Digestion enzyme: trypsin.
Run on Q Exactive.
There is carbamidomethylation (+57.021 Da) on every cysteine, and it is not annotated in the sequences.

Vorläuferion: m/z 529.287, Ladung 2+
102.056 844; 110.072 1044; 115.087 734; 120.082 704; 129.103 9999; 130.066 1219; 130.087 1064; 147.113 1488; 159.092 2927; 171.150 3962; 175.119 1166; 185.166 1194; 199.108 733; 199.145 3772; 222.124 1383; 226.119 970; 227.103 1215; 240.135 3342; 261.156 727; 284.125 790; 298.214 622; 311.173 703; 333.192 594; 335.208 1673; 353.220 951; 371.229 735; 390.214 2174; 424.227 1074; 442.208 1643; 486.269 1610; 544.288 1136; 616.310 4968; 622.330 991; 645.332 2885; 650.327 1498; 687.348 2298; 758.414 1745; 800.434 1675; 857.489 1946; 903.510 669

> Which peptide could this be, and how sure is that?
EKLAPEGWK (confidence 0.99)

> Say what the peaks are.
* 147.11 = y(1)
* 333.19 = y(2)
* 390.21 = y(3)
* 616.31 = y(5)
* 687.35 = y(6)
* 800.43 = y(7)
* 371.23 = b(3)
* 129.10 = y(1)-H2O
* 130.09 = y(1)-NH3
* 240.14 = b(2)-H2O
* 353.22 = b(3)-H2O
* 261.16 = b(5)-H2O(2+)
* 102.06 = a(1)
* 284.13 = PEG internal
* 159.09 = W immonium

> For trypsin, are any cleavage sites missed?
Yes; the enzyme missed 1, after K2.